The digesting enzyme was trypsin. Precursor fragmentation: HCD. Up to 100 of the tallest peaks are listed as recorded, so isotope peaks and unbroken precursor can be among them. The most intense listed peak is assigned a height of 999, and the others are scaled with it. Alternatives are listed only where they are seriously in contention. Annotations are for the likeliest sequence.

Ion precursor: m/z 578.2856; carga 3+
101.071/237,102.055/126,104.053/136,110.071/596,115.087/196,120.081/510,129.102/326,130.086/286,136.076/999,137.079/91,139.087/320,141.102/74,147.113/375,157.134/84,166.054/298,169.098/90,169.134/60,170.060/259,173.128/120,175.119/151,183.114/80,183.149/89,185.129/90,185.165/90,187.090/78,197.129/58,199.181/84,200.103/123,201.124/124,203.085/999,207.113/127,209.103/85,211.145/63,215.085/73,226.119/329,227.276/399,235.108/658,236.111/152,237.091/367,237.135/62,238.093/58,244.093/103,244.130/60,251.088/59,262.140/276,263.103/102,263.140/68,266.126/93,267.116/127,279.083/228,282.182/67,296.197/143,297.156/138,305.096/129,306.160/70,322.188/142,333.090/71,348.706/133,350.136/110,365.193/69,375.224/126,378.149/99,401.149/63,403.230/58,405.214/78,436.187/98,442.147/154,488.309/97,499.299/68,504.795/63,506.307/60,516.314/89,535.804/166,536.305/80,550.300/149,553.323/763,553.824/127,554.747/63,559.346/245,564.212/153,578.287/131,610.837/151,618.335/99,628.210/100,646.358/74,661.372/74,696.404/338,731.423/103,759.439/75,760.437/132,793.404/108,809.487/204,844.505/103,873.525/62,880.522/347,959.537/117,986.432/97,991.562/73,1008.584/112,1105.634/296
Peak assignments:
mz,ion
136.076,imm(Y)
553.323,y(10)²⁺
110.071,imm(H)
147.113,y(1)
880.522,y(8)
696.404,y(6)
129.102,y(1)-H2O
1105.634,y(10)
130.086,y(1)-NH3
262.140,y(2)
559.346,y(5)
101.071,imm(Q)
279.083,b(2)
809.487,y(7)
442.147,b(3)
564.212,b(5)-CH4SO
610.837,y(11)²⁺
322.188,internal-ALH
297.156,internal-PQA
104.053,imm(M)
348.706,y(6)²⁺
578.287,parent³⁺
553.824,y(10)²⁺ M+1
375.224,y(3)
1008.584,y(9)
350.136,internal-YAD
793.404,y(14)²⁺
628.210,b(5)
618.335,internal-PQALHA
378.149,b(3)-CH4SO
488.309,y(4)
137.079,imm(Y) M+1
646.358,y(12)²⁺
215.085,b(2)-CH4SO
991.562,y(9)-NH3
504.795,y(9)²⁺
244.130,y(2)-H2O
251.088,a(2)
Leading candidate: M(+15.99)MYADPQALHALLDK [85%] / MM(+15.99)YADPQALHALLDK [15%]
Same sequence; the site is what is uncertain.
PTMs: oxidation on M1; Calculated mass: 1731.8324 Da; Share of listed intensity explained: 47%; Bond coverage: 14 of 14; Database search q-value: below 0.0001; Residues whose order the peaks leave open: none